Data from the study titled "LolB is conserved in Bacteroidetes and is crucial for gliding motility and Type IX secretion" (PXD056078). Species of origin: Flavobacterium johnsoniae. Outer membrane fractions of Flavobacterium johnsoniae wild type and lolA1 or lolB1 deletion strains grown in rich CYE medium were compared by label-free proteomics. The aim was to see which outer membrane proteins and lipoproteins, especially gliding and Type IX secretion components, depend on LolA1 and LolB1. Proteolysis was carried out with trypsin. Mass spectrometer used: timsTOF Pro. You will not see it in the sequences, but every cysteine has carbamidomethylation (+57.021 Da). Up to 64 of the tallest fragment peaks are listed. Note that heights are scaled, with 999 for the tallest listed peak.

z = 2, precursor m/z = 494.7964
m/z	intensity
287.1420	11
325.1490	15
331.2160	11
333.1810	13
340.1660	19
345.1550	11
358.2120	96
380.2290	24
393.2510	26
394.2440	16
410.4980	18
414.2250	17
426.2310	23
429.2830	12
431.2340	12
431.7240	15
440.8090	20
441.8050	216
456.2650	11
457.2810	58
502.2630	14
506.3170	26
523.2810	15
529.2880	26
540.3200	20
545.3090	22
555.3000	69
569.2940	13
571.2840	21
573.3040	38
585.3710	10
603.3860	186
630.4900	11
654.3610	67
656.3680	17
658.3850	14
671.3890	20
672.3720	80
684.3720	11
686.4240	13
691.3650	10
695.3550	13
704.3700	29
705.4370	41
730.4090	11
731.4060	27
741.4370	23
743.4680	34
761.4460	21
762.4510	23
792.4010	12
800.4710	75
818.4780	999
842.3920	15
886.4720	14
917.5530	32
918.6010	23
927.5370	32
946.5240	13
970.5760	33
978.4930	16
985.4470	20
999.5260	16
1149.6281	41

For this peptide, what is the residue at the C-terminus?
Lysine [K].

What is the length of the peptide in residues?
Residues: 10.

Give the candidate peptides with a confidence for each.
1. AVGGTPIFVK (99%)

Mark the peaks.
358.2120 [int PIF], 393.2510 [y3], 457.2810 [int PIFV], 603.3860 [y5], 686.4240 [y6-H2O], 761.4460 [y7], 800.4710 [y8-H2O], 818.4780 [y8], 917.5530 [y9]

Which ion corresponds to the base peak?
mz=818.4780; ion=y8; description=the last 8 residues (GGTPIFVK), charge 1+

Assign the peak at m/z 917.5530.
The signal at m/z 917.5530 is annotated y9: the last 9 residues (VGGTPIFVK), charge 1+.